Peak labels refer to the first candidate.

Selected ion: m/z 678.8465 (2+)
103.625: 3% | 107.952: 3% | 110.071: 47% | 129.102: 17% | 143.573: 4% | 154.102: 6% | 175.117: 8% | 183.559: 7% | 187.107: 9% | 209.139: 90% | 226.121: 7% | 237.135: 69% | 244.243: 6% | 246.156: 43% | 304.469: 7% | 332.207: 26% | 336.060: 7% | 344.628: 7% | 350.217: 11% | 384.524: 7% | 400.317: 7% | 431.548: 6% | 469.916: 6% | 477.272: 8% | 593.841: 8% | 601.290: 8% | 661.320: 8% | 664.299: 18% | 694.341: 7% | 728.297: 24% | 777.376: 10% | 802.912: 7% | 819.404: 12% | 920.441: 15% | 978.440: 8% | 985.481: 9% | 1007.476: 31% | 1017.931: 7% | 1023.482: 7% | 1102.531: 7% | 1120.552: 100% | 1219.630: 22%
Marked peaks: {"175.117": "y1", "246.156": "y2", "819.404": "y8", "920.441": "y9", "1007.476": "y10", "1120.552": "y11", "1219.630": "y12", "237.135": "b2", "350.217": "b3", "1102.531": "y11-H2O", "332.207": "b3-H2O", "209.139": "a2", "110.071": "immonium H"}
Hits:
  HVLSTSGVQSDAR (0.99)
Modified residues: none
Matched intensity: 67%
Measured neutral mass: 1355.678 Da

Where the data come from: Conditions of this sample: run type: standard. Fragmentation was carried out by HCD. The peptides are synthetic standards.